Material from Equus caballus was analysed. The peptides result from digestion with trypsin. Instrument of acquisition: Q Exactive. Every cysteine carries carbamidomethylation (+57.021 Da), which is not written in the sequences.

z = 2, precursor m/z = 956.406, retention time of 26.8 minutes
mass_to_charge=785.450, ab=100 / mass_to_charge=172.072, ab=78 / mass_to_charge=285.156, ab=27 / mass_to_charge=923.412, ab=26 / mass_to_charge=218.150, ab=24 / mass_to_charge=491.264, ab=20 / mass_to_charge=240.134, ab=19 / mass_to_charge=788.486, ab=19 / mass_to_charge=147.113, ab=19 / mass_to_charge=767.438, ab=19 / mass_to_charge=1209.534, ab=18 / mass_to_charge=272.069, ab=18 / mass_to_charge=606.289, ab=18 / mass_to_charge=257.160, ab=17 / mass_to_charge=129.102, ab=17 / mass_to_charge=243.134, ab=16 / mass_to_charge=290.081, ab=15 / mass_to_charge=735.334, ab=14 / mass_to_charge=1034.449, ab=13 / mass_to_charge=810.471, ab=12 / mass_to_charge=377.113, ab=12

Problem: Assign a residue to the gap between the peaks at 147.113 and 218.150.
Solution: The step is 71.037; alanine (A) has residue mass 71.037 and matches it.

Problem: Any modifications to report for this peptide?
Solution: No reportable modification.

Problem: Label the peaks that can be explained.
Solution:
172.072 b2
285.156 b3
923.412 y8
218.150 y2
491.264 y4
147.113 y1
1209.534 y11
272.069 int. EC-H2O
606.289 y5
257.160 a3
129.102 y1-H2O
243.134 int. IE
290.081 int. EC
735.334 y6
1034.449 y9-NH3
377.113 int. CES

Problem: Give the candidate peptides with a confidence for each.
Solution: {"GNIECESAQSTEDCIAK": "near certain"}

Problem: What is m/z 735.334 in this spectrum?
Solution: m/z 735.334 is due to y6, that is, the last 6 residues (EDCIAK), charge 1+.

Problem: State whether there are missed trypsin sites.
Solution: Missed cleavages: none.

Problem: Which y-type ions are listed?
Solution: y1, y2, y4, y5, y6, y8 and y11.

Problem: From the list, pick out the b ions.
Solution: b2 and b3.